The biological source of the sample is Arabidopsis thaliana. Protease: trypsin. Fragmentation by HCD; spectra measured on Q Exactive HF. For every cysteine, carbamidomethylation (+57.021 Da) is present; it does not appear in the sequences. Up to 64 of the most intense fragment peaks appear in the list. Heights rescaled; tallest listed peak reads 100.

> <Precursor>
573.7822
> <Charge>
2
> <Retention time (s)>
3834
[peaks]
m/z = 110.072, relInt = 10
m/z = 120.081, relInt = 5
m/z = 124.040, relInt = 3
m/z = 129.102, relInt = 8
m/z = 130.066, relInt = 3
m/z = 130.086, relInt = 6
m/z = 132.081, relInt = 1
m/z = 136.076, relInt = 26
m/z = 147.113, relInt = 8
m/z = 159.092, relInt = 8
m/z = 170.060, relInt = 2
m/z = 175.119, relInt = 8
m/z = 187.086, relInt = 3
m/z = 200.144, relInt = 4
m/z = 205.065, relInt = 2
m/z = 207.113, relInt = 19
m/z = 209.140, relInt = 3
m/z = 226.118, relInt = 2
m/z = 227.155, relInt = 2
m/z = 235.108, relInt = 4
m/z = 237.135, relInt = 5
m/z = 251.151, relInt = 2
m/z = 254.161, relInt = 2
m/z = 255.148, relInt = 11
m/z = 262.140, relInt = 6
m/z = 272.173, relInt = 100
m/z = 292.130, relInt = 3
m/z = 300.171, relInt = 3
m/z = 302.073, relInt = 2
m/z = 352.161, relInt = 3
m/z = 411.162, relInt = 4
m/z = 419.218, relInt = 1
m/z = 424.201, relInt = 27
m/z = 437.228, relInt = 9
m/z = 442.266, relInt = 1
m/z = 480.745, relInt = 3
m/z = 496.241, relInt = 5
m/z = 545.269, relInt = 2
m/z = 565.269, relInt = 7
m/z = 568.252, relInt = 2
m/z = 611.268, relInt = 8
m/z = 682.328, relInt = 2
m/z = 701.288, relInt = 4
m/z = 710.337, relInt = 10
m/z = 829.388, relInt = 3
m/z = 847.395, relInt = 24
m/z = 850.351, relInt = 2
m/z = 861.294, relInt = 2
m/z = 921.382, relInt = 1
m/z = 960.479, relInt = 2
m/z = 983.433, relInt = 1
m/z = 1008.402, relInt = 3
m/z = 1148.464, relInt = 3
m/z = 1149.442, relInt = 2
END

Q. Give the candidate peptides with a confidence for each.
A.
1. WIHVDSFDK (secure, 99%)

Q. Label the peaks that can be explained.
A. 110.072: Imm-H, 120.081: Imm-F, 129.102: y1-18, 130.086: y1-17, 147.113: y1, 159.092: Imm-W, 207.113: int SF-28, 209.140: int HV-28, 235.108: int SF, 237.135: int HV, 251.151: int IH, 262.140: y2, 272.173: a2, 300.171: b2, 352.161: int HVD, 419.218: b3-18, 424.201: y7^2+, 437.228: b3, 480.745: y8^2+, 496.241: y4, 565.269: p-17^2+, 611.268: y5, 710.337: y6, 829.388: y7-18, 847.395: y7, 960.479: y8

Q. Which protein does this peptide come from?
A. Prolyl 4-hydroxylase 2 (P4H2, F4JAU3), residues 243 to 251 (other genes whose proteins hold it: 3).

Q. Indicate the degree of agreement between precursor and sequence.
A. m/z calculated: 573.7826. Resulting error: -0.6 ppm.

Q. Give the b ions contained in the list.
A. b2 and b3.